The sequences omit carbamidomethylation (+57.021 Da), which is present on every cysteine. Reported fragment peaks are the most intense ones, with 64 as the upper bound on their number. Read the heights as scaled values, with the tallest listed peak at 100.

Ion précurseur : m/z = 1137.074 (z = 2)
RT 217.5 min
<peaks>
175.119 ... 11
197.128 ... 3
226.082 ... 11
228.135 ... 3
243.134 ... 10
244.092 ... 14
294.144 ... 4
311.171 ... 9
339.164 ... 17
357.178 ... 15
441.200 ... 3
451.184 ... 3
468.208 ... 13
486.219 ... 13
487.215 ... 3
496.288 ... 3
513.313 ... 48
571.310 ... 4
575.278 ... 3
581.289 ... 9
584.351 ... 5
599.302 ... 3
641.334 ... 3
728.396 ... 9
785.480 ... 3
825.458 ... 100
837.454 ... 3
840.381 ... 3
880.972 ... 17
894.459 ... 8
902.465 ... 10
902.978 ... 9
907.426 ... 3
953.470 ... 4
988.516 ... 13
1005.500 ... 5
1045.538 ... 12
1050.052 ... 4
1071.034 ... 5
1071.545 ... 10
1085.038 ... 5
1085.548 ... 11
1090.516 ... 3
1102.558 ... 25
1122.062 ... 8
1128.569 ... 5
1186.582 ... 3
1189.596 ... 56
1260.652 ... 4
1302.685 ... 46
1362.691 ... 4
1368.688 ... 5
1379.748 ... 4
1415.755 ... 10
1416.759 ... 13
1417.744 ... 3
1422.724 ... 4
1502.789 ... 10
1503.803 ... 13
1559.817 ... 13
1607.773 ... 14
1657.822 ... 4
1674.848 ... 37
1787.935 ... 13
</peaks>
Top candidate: ENLELN(+0.98)GSILSGGYPGSAPLQR (prob. 99%)
Formula: C98H157N27O35 | Cleavages seen: 17 of 21 | Protein: Protein regulator of cytokinesis 1 (PRC1, O43663) | Precursor neutral mass: 2272.133 Da | Residues whose order the peaks leave open: E1-N2, G16-S17, P19-Q21
Fragment matches: 175.119 y1 +R, 513.313 y4 +PLQ, 584.351 y5 +A, 728.396 y7 +GS, 825.458 y8 +P, 988.516 y9 +Y, 1045.538 y10 +G, 1102.558 y11 +G, 1189.596 y12 +S, 1302.685 y13 +L, 1415.755 y14 +I, 1502.789 y15 +S, 1559.817 y16 +G, 1674.848 y17 +N(+0.98), 1787.935 y18 +L, 894.459 y18²⁺, 244.092 b2 +EN, 357.178 b3 +L, 486.219 b4 +E, 599.302 b5 +L, 496.288 y4-NH3, 1085.548 y11-NH3, 1657.822 y17-NH3, 226.082 b2-H2O, 339.164 b3-H2O, 468.208 b4-H2O, 581.289 b5-H2O, 840.381 b8-H2O, 953.470 b9-H2O, 571.310 a5, 1128.569 prec-NH3²⁺, 228.135 NL internal, 243.134 LE internal, 1416.759 y14 iso1, 1503.803 y15 iso1

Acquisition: Taxonomy: Homo sapiens. Conditions of this sample: strain: LoVo. Protease: trypsin. The technique used to fragment the peptides was HCD.